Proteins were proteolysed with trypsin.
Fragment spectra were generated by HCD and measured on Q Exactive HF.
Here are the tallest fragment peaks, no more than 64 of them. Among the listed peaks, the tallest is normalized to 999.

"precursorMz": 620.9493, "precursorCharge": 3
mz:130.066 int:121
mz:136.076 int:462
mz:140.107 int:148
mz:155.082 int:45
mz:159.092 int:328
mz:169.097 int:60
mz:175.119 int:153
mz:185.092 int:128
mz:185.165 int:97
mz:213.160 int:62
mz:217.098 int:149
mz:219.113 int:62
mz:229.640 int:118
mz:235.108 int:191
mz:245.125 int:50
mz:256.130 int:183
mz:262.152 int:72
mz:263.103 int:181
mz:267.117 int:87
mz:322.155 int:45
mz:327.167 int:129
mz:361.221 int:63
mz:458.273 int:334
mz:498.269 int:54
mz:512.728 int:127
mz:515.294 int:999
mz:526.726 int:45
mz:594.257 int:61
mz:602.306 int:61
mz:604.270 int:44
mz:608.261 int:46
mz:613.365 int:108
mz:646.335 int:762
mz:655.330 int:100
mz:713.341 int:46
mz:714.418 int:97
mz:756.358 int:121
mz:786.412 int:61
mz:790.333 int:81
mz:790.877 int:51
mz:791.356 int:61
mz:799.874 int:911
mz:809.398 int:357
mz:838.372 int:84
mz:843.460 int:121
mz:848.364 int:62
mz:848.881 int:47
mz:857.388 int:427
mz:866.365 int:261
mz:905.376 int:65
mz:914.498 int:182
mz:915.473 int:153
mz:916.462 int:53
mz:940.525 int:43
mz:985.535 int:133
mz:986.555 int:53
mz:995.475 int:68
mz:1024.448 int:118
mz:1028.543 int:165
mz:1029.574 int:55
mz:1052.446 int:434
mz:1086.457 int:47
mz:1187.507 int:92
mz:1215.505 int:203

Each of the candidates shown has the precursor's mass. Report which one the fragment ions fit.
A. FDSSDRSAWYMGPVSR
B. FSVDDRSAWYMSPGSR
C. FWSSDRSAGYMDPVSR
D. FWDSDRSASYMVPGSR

Choice A, FDSSDRSAWYMGPVSR. Match counts for b and y ions: 19 for A, 4 for B, 8 for C and 10 for D.

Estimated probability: 99%
Fragment assignments:
136.076,imm. Y
155.082,int. GP
159.092,imm. W
175.119,y1
229.640,y4 2+
235.108,a2
245.125,y2-NH3
262.152,y2
263.103,b2
361.221,y3
458.273,y4
498.269,y5-NH3
515.294,y5
526.726,b9 2+
608.261,b10 2+
646.335,y6
655.330,y11 2+
756.358,y13 2+
799.874,y14 2+
809.398,y7
838.372,a8
848.881,y15-NH3 2+
857.388,y15 2+
866.365,b8
995.475,y8
1024.448,a9
1052.446,b9
1187.507,a10
1215.505,b10